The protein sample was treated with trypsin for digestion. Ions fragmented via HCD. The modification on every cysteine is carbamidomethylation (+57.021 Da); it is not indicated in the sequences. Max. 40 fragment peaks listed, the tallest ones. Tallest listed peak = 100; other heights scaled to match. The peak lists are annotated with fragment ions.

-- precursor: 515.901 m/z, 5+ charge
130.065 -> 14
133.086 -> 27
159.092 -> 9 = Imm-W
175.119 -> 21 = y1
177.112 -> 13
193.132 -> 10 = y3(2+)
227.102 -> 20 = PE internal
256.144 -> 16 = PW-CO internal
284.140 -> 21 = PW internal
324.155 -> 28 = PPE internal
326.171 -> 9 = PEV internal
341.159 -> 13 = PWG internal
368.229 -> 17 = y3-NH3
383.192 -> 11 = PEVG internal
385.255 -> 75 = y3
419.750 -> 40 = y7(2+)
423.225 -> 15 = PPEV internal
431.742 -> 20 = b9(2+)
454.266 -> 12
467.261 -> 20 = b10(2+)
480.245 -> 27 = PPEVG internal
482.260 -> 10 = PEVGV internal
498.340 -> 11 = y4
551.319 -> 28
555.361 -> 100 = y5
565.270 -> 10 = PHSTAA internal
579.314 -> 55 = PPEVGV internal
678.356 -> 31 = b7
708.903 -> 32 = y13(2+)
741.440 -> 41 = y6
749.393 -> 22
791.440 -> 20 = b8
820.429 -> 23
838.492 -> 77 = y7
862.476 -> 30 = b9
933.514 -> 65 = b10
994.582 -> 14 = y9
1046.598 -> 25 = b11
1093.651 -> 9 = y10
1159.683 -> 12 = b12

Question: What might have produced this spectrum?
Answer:
1. LPHSTAALAALLPPEVGVPWGLPLR: 99%